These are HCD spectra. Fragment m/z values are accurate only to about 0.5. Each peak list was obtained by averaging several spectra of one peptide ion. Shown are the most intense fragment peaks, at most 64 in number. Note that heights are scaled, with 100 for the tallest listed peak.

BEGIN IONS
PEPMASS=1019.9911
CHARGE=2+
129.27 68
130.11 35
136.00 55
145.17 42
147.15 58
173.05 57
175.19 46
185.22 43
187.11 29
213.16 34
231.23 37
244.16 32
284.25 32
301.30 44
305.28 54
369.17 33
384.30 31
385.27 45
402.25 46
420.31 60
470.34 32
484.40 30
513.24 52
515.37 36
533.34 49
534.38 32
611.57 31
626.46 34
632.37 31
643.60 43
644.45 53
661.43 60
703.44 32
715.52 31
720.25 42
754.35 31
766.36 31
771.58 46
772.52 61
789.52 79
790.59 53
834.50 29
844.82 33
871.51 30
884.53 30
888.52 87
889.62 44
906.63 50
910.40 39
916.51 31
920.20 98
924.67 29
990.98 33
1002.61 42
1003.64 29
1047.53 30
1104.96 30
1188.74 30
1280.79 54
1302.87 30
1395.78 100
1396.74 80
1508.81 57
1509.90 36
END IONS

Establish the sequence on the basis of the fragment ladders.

The precursor at m/z 1019.9911 with charge 2+ has a neutral mass of 2037.968 Da.

y-ion series, C-terminus onward, starting at 19.018 (water plus a proton):
y1 147.15: +128.13 = K/Q
y3 305.28: +158.13 = a gap consistent with A + S, or G + T
y4 420.31: +115.03 = D
y5 533.34: +113.03 = L/I
y6 661.43: +128.09 = K/Q
y7 789.52: +128.09 = K/Q
y8 888.52: +99.00 = V
y ion 1280.79: +392.27 = an unresolved gap
y ion 1395.78: +114.99 = D
y ion 1508.81: +113.03 = L/I
MH+ - last y ion: 530.16 = an unresolved gap

b series, read from the N-terminus, beginning at a proton (1.007):
b2 173.05: +172.04 = a gap consistent with A + T, or D + G
b3 301.30: +128.25 = K/Q
b4 402.25: +100.95 = T
b6 644.45: +242.20 = a gap consistent with E + L/I, or K/Q + N

Joining the ladders at b 402.25 and y 1508.81: 128.92 = E

These steps get as far as {172.04}(K/Q)TELD{392.27}V(K/Q)(K/Q)LD{158.13}(K/Q), leaving the gaps open. L is written for L/I.

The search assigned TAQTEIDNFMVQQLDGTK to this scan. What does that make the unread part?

TA weighs 172.085, for the gap of 172.04.
NFM weighs 392.152, for the gap of 392.27.
GT weighs 158.069, for the gap of 158.13.
Calculated mass 2037.968 Da; observed 2037.968 Da.

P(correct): 0.99
Explained peaks:
147.15	y1
305.28	y3
420.31	y4
533.34	y5
661.43	y6
789.52	y7
888.52	y8
1280.79	y11
1395.78	y12
1508.81	y13
173.05	b2
301.30	b3
402.25	b4
644.45	b6
284.25	b3-NH3
384.30	b4-H2O
385.27	b4-NH3
145.17	a2
889.62	y8 isotope
1396.74	y12 isotope
1509.90	y13 isotope